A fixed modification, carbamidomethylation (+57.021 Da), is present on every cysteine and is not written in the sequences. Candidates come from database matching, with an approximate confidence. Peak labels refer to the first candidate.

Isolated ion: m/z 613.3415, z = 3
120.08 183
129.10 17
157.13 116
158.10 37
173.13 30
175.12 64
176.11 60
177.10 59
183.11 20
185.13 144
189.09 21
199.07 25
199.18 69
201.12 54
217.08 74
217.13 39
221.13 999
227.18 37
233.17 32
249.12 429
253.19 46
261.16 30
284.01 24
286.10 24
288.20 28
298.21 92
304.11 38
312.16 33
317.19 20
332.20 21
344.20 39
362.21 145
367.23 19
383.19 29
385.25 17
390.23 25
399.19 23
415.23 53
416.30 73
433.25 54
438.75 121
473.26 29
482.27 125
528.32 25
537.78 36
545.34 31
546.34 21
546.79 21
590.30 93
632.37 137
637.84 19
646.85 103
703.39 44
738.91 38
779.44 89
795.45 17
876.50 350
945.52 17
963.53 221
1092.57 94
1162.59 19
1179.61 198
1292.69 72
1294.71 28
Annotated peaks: [(221.13, "a2"), (249.12, "b2"), (876.50, "y7"), (963.53, "y8"), (1179.61, "y10"), (120.08, "immonium F"), (362.21, "b3"), (185.13, "int. LA"), (632.37, "y5"), (482.27, "y8++"), (438.75, "y7++"), (157.13, "int. LA-CO"), (646.85, "y11++"), (1092.57, "y9"), (590.30, "y10++"), (298.21, "int. LAI"), (779.44, "y6"), (217.08, "int. SE"), (416.30, "y3"), (1292.69, "y11"), (199.18, "int. IL-CO"), (175.12, "y1"), (201.12, "int. LS"), (433.25, "b4"), (415.23, "b4-H2O"), (703.39, "y12++"), (344.20, "b3-H2O"), (738.91, "y13++"), (304.11, "int. SES"), (227.18, "int. IL"), (537.78, "y9-H2O++"), (233.17, "int. FL-CO"), (545.34, "y4"), (173.13, "int. LS-CO"), (261.16, "int. FL"), (473.26, "y8-H2O++"), (288.20, "y2"), (390.23, "y6++"), (528.32, "b5-H2O"), (199.07, "int. SE-H2O"), (286.10, "int. SES-H2O"), (189.09, "int. SE-CO"), (332.20, "int. FLA"), (546.34, "b5"), (546.79, "y9++"), (183.11, "int. LS-H2O"), (637.84, "y11-H2O++"), (945.52, "y8-H2O"), (385.25, "int. AILS"), (795.45, "y14++")]
Best match: TFLAILSESPFSEKLR
Probability: 99%
Mods: none
Theoretical neutral mass: 1836.9985 Da
Explained intensity: 91%
Bond coverage: 14 of 15
Neutral mass: 1837.003 Da
Stretches of unproven order: T1-F2

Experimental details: Derived from Homo sapiens. Peptides were generated by digestion with trypsin. The method of fragmentation was HCD.